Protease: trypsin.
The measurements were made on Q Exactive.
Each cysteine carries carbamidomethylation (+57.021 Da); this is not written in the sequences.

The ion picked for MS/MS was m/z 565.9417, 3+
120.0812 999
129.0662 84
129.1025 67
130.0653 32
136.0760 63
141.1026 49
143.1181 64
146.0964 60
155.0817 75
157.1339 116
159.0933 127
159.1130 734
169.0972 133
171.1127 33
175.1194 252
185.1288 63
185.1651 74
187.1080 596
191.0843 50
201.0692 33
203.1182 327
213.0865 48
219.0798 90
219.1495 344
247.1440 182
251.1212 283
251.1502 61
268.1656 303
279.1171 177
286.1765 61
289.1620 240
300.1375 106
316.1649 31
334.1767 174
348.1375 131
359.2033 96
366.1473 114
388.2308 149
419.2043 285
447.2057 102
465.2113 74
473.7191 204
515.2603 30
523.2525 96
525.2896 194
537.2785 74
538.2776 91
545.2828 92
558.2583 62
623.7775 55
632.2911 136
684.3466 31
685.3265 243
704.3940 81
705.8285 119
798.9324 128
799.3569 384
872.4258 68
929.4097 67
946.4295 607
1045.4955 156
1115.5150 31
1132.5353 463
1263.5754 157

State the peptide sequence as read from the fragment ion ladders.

Precursor record: m/z 565.9417 | charge 3+ | neutral mass 1694.803 Da.

The y ladder begins at 19.018 (water plus a proton) and is read from the C-terminus:
y1 175.1194: +156.1016 = R
y2 289.1620: +114.0426 = N
y3 388.2308: +99.0688 = V
y4 525.2896: +137.0588 = H
y5 685.3265: +160.0369 = C(+57.02)
y6 799.3569: +114.0304 = N
y7 946.4295: +147.0726 = F
y8 1045.4955: +99.0660 = V
y9 1132.5353: +87.0398 = S
y10 1263.5754: +131.0401 = M
Step from the last y ion to MH+: 432.24 = a gap, left open

b series, reading in from the N-terminus, initial value a proton (1.007):
b2 187.1080: +186.1007 = maybe S + V; order not shown
b3 286.1765: +99.0685 = V

b 286.1765 plus y 1263.5754 differs from the neutral mass plus two protons by 147.07 = F

Combined: [gap 186.1007]VFMSVFNCHVNR. These steps give only the mass of each gap.

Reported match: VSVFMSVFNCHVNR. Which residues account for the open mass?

186.1007: VS, 186.100 by calculation
Total: 1694.802 Da calculated, 1694.803 Da from the precursor.

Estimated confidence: confident
Peak labels: y1 = 175.1194; y2 = 289.1620; y3 = 388.2308; y4 = 525.2896; y5 = 685.3265; y6 = 799.3569; y7 = 946.4295; y7++ = 473.7191; y8 = 1045.4955; y8++ = 523.2525; y9 = 1132.5353; y10 = 1263.5754; y10++ = 632.2911; y11++ = 705.8285; b2 = 187.1080; b3 = 286.1765; y7-NH3 = 929.4097; y7-NH3++ = 465.2113; y9-NH3 = 1115.5150; y9-NH3++ = 558.2583; y10-NH3++ = 623.7775; b2-H2O = 169.0972; b3-H2O = 268.1656; a2 = 159.1130; int. MS-CO = 191.0843; int. MS-H2O = 201.0692; int. MS = 219.0798; int. VF-CO = 219.1495; int. VF = 247.1440; int. FM-CO = 251.1212; int. FM = 279.1171; int. SVF-H2O = 316.1649; int. SVF = 334.1767; int. FMS-H2O = 348.1375; int. FMS = 366.1473; immonium F = 120.0812